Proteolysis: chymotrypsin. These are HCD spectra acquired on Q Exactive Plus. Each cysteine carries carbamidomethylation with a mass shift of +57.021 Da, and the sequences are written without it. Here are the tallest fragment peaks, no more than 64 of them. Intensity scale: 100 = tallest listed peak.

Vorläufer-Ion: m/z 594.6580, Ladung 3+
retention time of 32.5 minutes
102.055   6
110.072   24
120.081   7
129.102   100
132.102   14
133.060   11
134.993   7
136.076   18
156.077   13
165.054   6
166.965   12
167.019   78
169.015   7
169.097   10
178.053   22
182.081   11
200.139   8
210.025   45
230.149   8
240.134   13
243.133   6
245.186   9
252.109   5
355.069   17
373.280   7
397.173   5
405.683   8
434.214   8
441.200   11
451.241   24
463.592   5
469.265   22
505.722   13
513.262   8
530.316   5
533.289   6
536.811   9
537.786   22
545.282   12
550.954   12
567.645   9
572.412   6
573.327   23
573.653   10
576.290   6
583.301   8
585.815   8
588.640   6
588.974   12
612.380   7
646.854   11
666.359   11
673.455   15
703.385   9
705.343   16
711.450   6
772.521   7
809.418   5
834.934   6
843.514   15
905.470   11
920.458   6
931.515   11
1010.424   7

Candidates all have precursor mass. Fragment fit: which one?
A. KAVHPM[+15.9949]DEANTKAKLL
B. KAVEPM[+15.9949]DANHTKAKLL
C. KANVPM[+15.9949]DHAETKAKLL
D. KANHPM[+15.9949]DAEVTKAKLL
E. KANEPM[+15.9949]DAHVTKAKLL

Chosen: D (KANHPM[+15.9949]DAEVTKAKLL). Matched fragment ions of the b and y series: 7 for A, 7 for B, 7 for C, 14 for D and 10 for E.

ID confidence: secure, 99%
Explained peaks:
102.06: Imm-E
110.07: Imm-H
132.10: y1
200.14: b2
245.19: y2
373.28: y3
397.17: b7-NH3++
405.68: b7++
434.21: b4-NH3
441.20: b8++
451.24: b4
505.72: b9++
572.41: y5
573.33: parent-CH4SO+++
588.97: parent-NH3+++
666.36: y12++
673.46: y6
705.34: b13++
772.52: y7
1010.42: b9